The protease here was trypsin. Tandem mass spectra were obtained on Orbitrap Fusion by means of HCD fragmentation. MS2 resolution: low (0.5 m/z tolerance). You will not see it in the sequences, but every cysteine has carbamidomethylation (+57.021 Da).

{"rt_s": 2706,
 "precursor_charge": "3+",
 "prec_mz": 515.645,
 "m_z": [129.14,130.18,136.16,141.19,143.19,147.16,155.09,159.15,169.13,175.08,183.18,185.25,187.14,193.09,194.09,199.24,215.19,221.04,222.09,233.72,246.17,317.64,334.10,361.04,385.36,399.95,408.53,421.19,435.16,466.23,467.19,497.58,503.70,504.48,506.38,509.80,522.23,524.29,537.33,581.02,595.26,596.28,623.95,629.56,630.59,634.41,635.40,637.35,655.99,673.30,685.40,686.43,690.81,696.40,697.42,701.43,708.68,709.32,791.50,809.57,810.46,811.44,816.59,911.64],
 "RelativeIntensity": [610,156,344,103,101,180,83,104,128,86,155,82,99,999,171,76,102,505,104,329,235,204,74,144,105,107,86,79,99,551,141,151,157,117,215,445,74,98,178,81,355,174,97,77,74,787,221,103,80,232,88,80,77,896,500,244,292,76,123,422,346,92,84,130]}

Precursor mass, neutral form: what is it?
The m/z less the proton mass (1.00728), all multiplied by 3, is 1543.913 Da.

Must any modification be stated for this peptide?
None to report.

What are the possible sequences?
{"VKSTTALPLPAPPPR": "secure, 98%"}

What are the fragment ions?
175.08	y1
185.25	y3²⁺
466.23	y4
233.72	y4²⁺
537.33	y5
634.41	y6
701.43	b7
399.95	b8²⁺
911.64	b9
637.35	b13²⁺
509.80	p-H2O³⁺
467.19	y4 isotope
635.40	y6 isotope

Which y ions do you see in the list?
y1, y3, y4, y5 and y6.

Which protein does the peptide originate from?
Transcriptional regulator (BK022_20520, A0A1S1P245), residues 141 to 155.

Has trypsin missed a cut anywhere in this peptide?
Missed sites: 1, after K2.